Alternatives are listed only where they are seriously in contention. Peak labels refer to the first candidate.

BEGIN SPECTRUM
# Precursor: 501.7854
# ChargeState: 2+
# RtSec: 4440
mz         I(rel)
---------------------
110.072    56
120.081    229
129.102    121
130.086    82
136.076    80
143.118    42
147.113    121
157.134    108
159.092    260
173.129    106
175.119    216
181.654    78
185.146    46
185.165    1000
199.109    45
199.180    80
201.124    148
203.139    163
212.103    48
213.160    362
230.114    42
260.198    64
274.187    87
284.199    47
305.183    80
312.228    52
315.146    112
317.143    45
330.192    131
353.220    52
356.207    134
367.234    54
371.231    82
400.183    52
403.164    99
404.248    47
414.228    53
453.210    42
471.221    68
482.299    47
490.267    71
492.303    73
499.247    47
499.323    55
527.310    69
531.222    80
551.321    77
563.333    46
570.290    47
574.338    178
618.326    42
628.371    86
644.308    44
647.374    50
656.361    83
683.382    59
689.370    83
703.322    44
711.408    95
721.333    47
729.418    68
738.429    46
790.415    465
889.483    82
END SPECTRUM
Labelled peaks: 129.102: y1-H2O; 130.086: y1-NH3; 147.113: y1; 159.092: W immonium; 173.129: int(VT-CO); 185.165: a2; 201.124: int(VT); 213.160: b2; 260.198: y2; 315.146: int(WQ); 371.231: y3-NH3; 403.164: int(TDW); 531.222: int(TDWQ); 574.338: y4; 689.370: y5; 790.415: y6; 889.483: y7
Peptide: LVTDWQLK
Probability correct: 0.99
Not ruled out: none close
Mods: none | Calculated monoisotopic mass: 1001.5546 Da | Mass error: +1.7 ppm | Matched intensity: 51% | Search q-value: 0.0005 | Protein match: Conserved protein (Rv1126c, O06578) | Protein positions: 94-101 | Measured neutral mass: 1001.556 Da | Stretches of unproven order: W5-Q6

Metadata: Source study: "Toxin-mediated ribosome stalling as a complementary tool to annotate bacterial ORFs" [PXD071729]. The biological source of the sample is Mycobacterium tuberculosis H37Rv. The proteins were cleaved with trypsin. Spectra were acquired on Orbitrap Eclipse.